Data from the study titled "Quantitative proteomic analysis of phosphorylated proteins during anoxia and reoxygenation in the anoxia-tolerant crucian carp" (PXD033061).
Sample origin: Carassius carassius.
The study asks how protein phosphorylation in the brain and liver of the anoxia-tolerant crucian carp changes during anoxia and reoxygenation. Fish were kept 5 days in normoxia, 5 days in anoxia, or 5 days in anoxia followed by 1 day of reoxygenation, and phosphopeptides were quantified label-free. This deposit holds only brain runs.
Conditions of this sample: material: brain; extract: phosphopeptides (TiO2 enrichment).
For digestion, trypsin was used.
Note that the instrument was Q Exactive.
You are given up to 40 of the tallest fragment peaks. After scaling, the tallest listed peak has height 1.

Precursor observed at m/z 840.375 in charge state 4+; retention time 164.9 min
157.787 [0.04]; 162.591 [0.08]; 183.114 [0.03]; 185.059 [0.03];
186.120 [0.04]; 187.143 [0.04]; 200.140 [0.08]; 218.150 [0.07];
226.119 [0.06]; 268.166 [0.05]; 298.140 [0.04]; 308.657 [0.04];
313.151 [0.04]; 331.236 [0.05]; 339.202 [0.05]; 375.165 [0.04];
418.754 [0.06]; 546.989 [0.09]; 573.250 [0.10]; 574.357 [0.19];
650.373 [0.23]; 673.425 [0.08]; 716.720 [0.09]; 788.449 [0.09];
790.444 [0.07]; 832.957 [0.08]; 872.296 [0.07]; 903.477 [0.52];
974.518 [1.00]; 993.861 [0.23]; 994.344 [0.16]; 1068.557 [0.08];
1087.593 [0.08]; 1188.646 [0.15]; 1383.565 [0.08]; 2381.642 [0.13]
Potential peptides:
#1 HS[+79.9663]HM[+15.9949]SSSGSINMLES[+79.9663]PQLATLADDVTAALAK, 0.05
#2 HSHM[+15.9949]S[+79.9663]SSGSINMLES[+79.9663]PQLATLADDVTAALAK, 0.05
#3 HSHM[+15.9949]SS[+79.9663]SGSINMLES[+79.9663]PQLATLADDVTAALAK, 0.05
#4 HS[+79.9663]HMS[+79.9663]SSGSINM[+15.9949]LESPQLATLADDVTAALAK, 0.05
Positional isomers that this scan does not fully resolve.
Observed mass: 3357.471 Da
Fragment matches (best match):
157.787 [0.04] = unknown; 162.591 [0.08] = unknown; 183.114 [0.03] = unknown; 185.059 [0.03] = unknown;
186.120 [0.04] = unknown; 187.143 [0.04] = unknown; 200.140 [0.08] = y2-H2O; 218.150 [0.07] = y2;
226.119 [0.06] = int PQ; 268.166 [0.05] = unknown; 298.140 [0.04] = unknown; 308.657 [0.04] = unknown;
313.151 [0.04] = unknown; 331.236 [0.05] = y3; 339.202 [0.05] = int PQL; 375.165 [0.04] = unknown;
418.754 [0.06] = unknown; 546.989 [0.09] = unknown; 573.250 [0.10] = unknown; 574.357 [0.19] = y6;
650.373 [0.23] = unknown; 673.425 [0.08] = y7; 716.720 [0.09] = unknown; 788.449 [0.09] = y8;
790.444 [0.07] = y16-H2O++; 832.957 [0.08] = unknown; 872.296 [0.07] = b15-H2O++; 903.477 [0.52] = y9;
974.518 [1.00] = y10; 993.861 [0.23] = b17++; 994.344 [0.16] = unknown; 1068.557 [0.08] = unknown;
1087.593 [0.08] = y11; 1188.646 [0.15] = y12; 1383.565 [0.08] = unknown; 2381.642 [0.13] = unknown